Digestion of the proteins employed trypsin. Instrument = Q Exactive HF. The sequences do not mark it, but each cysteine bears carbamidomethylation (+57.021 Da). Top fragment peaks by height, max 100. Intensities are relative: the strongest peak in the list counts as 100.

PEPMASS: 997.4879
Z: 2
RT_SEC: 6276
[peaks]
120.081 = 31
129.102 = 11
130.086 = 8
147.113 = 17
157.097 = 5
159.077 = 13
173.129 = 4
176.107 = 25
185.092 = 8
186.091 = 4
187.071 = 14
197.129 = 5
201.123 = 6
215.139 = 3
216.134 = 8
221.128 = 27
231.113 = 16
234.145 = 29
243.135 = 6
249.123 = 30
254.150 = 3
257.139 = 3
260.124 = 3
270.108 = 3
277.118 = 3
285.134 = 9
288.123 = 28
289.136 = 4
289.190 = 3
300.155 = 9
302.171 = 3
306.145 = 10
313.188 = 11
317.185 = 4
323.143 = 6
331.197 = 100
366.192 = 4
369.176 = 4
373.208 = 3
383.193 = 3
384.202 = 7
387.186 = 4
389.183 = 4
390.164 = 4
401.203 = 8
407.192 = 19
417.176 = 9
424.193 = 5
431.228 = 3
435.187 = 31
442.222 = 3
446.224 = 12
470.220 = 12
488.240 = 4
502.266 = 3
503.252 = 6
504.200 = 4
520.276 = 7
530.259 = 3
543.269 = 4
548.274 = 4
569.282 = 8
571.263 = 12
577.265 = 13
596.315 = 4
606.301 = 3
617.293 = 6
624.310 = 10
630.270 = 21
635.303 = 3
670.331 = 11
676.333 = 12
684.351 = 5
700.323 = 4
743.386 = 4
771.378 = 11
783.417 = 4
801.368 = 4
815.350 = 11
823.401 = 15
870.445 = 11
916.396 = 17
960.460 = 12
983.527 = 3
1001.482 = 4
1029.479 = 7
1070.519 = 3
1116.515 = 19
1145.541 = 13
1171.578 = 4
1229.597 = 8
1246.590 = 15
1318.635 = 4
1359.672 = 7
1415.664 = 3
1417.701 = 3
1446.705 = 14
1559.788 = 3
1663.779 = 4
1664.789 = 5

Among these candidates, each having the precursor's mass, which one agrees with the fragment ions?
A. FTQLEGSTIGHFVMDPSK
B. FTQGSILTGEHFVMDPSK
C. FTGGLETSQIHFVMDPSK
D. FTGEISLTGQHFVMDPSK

(D)
For the b and y ions, the match counts are 13 for A, 13 for B, 14 for C and 22 for D.

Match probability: 99%
Fragment annotation: 147.113 -> y_1; 234.145 -> y_2; 331.197 -> y_3; 446.224 -> y_4; 577.265 -> y_5; 676.333 -> y_6; 823.401 -> y_7; 960.460 -> y_8; 1145.541 -> y_10; 1246.590 -> y_11; 1359.672 -> y_12; 1446.705 -> y_13; 1559.788 -> y_14; 249.123 -> b_2; 306.145 -> b_3; 435.187 -> b_4; 548.274 -> b_5; 635.303 -> b_6; 1171.578 -> b_11; 1318.635 -> b_12; 1417.701 -> b_13; 1663.779 -> b_15; 129.102 -> y_1-18; 130.086 -> y_1-17; 216.134 -> y_2-18; 313.188 -> y_3-18; 231.113 -> b_2-18; 417.176 -> b_4-18; 530.259 -> b_5-18; 617.293 -> b_6-18; 221.128 -> a_2; 407.192 -> a_4; 520.276 -> a_5; 157.097 -> int PS-28; 159.077 -> int TG; 173.129 -> int IS-28; 185.092 -> int PS; 187.071 -> int GE; 197.129 -> int LT-18; 201.123 -> int IS; 215.139 -> int LT; 243.135 -> int EI; 257.139 -> int HF-28; 285.134 -> int HF; 300.155 -> int GEI; 302.171 -> int SLT; 323.143 -> int GQH; 384.202 -> int HFV; 387.186 -> int GEIS; 401.203 -> int TGEI; 424.193 -> int TGQH; 120.081 -> immonium F; 1664.789 -> b_15 isotope